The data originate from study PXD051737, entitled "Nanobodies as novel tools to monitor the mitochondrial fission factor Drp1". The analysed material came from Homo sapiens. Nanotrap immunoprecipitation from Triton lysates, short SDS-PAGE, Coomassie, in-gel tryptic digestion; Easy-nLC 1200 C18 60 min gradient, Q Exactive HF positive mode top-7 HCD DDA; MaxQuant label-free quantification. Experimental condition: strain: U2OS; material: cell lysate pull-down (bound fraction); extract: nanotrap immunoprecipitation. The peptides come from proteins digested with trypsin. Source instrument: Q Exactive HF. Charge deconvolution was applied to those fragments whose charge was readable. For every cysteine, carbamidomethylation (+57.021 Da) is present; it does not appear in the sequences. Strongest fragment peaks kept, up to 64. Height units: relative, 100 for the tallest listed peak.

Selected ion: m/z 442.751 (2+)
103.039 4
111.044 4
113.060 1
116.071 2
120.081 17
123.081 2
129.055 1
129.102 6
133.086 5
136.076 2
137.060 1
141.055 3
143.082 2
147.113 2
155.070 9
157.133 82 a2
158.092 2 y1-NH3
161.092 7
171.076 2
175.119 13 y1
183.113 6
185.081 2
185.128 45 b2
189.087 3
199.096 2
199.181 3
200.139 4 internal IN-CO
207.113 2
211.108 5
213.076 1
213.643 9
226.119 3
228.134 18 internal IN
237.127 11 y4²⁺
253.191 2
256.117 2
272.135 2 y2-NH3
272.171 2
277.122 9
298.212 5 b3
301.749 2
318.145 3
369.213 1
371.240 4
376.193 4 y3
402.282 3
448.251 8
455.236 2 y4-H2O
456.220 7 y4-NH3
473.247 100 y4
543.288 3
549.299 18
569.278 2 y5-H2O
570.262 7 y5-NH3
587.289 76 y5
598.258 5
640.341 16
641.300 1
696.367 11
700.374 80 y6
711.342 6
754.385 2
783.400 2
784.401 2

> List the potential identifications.
AIINPSNR
ID confidence: 0.99

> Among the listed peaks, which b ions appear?
b2 and b3.